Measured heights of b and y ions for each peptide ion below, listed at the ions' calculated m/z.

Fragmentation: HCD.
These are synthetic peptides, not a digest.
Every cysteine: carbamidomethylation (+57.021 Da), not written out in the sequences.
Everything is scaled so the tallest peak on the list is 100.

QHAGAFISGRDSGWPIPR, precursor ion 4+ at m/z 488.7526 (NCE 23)
175.119=2% "y1"
241.658=58% "y4^2"
266.125=3% "b2"
272.172=27% "y2"
306.648=1% "b6^2"
363.190=3% "b7^2"
385.256=7% "y3"
465.220=7% "b5"
482.309=100% "y4"
570.799=12% "y10^2"
612.289=44% "b6"
614.315=81% "y11^2"
642.808=42% "b13^2"
670.857=13% "y12^2"
725.373=5% "b7"
735.847=30% "b14^2"

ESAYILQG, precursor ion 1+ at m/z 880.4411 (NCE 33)
204.098=31% "y2"
217.082=5% "b2"
288.119=100% "b3"
317.182=21% "y3"
430.266=4% "y4"
451.182=95% "b4"
564.266=47% "b5"
677.350=9% "b6"

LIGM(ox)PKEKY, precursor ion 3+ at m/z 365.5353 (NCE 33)
182.081=33% "y1"
227.175=1% "b2"
310.176=24% "y2"
332.687=27% "y5^2"
406.205=9% "y6^2"
434.715=20% "y7^2"
439.219=19% "y3"
491.257=6% "y8^2"
567.314=18% "y4"
664.366=100% "y5"
811.402=3% "y6"
868.423=13% "y7"

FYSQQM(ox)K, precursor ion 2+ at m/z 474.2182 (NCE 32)
147.113=9% "y1"
294.148=20% "y2"
311.139=15% "b2"
398.171=2% "b3"
400.684=3% "y6^2"
422.207=10% "y3"
550.265=6% "y4"
637.297=100% "y5"
800.361=26% "y6"

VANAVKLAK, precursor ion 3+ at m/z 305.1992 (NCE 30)
147.113=86% "y1"
171.113=22% "b2"
218.150=79% "y2"
285.156=30% "b3"
315.221=25% "y6^2"
331.234=91% "y3"
356.193=20% "b4"
372.242=39% "y7^2"
407.761=12% "y8^2"
459.329=80% "y4"
558.397=83% "y5"
629.434=100% "y6"
743.477=16% "y7"

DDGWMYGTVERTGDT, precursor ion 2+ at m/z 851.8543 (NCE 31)
120.066=4% "y1"
231.061=10% "b2"
235.092=3% "y2"
288.083=21% "b3"
393.162=2% "y4"
474.162=38% "b4"
549.263=16% "y5"
605.202=15% "b5"
678.305=23% "y6"
708.317=4% "y12^2"
768.266=4% "b6"
777.374=19% "y7"
878.421=16% "y8"
935.443=100% "y9"
1098.506=97% "y10"
1229.547=67% "y11"
1310.547=4% "b11"
1415.626=3% "y12"

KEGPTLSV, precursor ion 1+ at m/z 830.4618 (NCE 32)
205.118=7% "y2"
258.145=10% "b2"
315.166=9% "b3"
318.202=13% "y3"
412.219=5% "b4"
513.267=20% "b5"
516.303=39% "y5"
573.324=49% "y6"
626.351=100% "b6"
702.367=12% "y7"
713.383=44% "b7"

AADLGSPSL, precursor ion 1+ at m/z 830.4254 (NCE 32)
143.081=2% "b2"
219.134=9% "y2"
258.108=31% "b3"
316.187=100% "y3"
371.193=4% "b4"
403.219=16% "y4"
428.214=7% "b5"
460.240=2% "y5"
515.246=18% "b6"
573.324=2% "y6"

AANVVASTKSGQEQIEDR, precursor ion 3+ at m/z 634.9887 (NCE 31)
143.081=11% "b2"
175.119=9% "y1"
257.124=46% "b3"
290.146=8% "y2"
356.193=28% "b4"
419.188=7% "y3"
455.261=5% "b5"
532.273=6% "y4"
595.294=15% "y10^2"
645.818=13% "y11^2"
660.331=8% "y5"
689.334=33% "y12^2"
724.852=77% "y13^2"
774.387=100% "y14^2"
789.374=9% "y6"
823.921=13% "y15^2"
880.942=9% "y16^2"
916.461=1% "y17^2"
917.432=5% "y7"
974.454=17% "y8"
1061.486=36% "y9"
1189.581=4% "y10"
1290.628=2% "y11"
1377.661=2% "y12"

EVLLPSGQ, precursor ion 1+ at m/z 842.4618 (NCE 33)
147.076=3% "y1"
204.098=11% "y2"
229.118=20% "b2"
291.130=10% "y3"
342.202=28% "b3"
388.183=100% "y4"
455.286=2% "b4"
501.267=13% "y5"

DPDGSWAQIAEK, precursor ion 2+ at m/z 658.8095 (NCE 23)
147.113=43% "y1"
213.087=39% "b2"
276.155=36% "y2"
328.114=70% "b3"
347.193=72% "y3"
385.135=44% "b4"
423.229=4% "y7^2"
460.277=39% "y4"
472.167=66% "b5"
552.770=11% "y10^2"
588.335=43% "y5"
601.296=100% "y11^2"
729.284=24% "b7"
845.452=95% "y7"
857.342=22% "b8"
932.484=52% "y8"
970.427=35% "b9"
989.505=78% "y9"
1041.464=16% "b10"
1104.532=50% "y10"
1170.506=13% "b11"